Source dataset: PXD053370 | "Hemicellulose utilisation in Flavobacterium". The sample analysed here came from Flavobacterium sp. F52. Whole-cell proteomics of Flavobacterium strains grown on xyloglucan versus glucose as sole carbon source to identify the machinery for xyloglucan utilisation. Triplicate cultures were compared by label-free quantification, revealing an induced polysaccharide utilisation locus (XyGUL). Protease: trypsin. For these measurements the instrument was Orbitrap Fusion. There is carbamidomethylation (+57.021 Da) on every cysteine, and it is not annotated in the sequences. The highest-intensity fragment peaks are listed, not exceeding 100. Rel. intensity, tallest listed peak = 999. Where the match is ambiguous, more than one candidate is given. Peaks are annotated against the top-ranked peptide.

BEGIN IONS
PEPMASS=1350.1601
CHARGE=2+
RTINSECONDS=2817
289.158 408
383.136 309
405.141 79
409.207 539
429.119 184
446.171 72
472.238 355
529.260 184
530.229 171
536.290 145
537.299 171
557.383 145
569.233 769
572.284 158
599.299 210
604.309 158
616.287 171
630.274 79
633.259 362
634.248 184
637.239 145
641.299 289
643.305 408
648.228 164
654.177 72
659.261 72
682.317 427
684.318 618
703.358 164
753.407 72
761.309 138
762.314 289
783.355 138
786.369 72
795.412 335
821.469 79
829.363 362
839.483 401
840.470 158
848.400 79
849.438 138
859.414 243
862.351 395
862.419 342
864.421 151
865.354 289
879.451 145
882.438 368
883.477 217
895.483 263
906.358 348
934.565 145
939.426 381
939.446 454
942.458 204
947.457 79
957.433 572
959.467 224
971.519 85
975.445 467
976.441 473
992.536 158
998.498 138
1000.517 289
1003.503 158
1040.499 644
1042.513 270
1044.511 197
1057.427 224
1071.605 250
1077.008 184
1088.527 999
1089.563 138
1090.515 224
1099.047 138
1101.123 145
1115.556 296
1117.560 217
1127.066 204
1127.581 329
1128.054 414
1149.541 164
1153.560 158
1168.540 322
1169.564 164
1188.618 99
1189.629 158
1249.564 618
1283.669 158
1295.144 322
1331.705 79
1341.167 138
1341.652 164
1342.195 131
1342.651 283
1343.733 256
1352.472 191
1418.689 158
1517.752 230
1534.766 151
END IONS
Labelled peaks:
b10 1088.527
y4 569.233
y9 1040.499
b9-H2O 957.433
y3 409.207
b9 isotope 976.441
b9 975.445
y8 939.446
y5 682.317
b8 862.351
y7 882.438
b6 633.259
internal EQTI 472.238
y6 795.412
y20++ 1127.066
precursor-NH3++ 1341.652
b13 1418.689
y7-H2O 864.421
b7 761.309
y19-H2O++ 1089.563
precursor-H2O++ 1341.167
internal MGEQ 446.171
Assignment: SDLMGEQTILCGLLQTGSILCFDK
Posterior probability: 99%
Modifications: only the fixed ones | Monoisotopic mass: 2698.3016 Da | Error: +1.5 ppm | Cleavages seen: 14 of 23 | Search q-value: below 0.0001 | Neutral mass: 2698.306 Da | Residues whose order the peaks leave open: S1-M4, G5-E6, C11-L13, L14-Q15, F22-K24